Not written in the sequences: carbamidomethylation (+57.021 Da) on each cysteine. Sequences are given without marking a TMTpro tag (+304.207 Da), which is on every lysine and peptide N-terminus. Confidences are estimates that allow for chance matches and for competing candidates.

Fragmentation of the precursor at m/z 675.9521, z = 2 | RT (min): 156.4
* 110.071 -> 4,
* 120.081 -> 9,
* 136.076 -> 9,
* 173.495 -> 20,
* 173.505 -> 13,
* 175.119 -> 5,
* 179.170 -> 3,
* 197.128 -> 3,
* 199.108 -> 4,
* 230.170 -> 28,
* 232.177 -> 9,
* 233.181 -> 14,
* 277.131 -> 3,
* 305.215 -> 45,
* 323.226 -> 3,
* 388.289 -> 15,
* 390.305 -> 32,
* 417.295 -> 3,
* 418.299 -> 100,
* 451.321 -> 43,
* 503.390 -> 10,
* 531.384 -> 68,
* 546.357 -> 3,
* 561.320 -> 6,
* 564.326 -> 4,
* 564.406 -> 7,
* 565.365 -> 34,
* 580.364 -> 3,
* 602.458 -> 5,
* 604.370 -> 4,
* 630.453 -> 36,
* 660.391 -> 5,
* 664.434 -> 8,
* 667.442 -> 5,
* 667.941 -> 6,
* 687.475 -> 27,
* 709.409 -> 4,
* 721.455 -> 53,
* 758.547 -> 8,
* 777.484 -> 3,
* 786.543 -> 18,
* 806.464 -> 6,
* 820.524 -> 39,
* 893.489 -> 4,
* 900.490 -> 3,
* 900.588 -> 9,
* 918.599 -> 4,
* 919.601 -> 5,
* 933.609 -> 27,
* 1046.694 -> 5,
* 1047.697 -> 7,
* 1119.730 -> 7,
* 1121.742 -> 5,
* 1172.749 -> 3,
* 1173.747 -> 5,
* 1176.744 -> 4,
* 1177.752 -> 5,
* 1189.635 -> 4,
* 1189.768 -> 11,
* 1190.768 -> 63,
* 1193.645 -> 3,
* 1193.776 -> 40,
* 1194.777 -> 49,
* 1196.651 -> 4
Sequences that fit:
1) LIVGVNK - leaning
2) ILVGVNK - doubtful
Leucine and isoleucine cannot be told apart here.
Peaks accounted for under the best match: 451.321 -> y1, 565.365 -> y2, 664.434 -> y3, 721.455 -> y4, 820.524 -> y5, 933.609 -> y6, 418.299 -> b1, 531.384 -> b2, 630.453 -> b3, 687.475 -> b4, 786.543 -> b5, 900.588 -> b6, 390.305 -> a1, 503.390 -> a2, 602.458 -> a3, 758.547 -> a5, 667.442 -> precursor-NH3 2+, 305.215 -> tag ion, 667.941 -> precursor-NH3 2+ isotope

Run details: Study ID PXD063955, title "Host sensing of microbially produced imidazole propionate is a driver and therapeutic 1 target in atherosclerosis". The biological source of the sample is Mus musculus. The digest was prepared with trypsin. How were the spectra acquired? On Orbitrap Fusion, using HCD.